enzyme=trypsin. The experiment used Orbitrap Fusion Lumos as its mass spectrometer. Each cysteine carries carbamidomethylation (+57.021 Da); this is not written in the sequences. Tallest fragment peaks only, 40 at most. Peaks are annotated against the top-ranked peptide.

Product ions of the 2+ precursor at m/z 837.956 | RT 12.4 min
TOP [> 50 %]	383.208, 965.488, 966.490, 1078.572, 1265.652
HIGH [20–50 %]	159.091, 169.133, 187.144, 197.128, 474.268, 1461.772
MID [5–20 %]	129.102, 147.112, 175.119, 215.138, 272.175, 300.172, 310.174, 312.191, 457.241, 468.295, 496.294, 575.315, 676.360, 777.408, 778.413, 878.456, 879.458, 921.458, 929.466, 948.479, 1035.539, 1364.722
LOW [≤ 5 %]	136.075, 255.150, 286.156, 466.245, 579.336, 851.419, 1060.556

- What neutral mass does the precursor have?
  1673.897 Da, calculated as (m/z − 1.00728) × 2.

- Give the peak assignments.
  1078.572 → y10
383.208 → internal PVW
965.488 → y9
197.128 → b2-H2O
187.144 → a2
474.268 → y4
159.091 → imm W
272.175 → internal WI-CO
676.360 → y6
878.456 → y8
496.294 → internal LPVW
457.241 → y4-NH3
777.408 → y7
312.191 → b3
575.315 → y5
215.138 → b2
175.119 → y1
300.172 → internal WI
1060.556 → y10-H2O
286.156 → internal VW

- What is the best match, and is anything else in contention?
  {"TLPVWISTTTTPTTR": 0.99}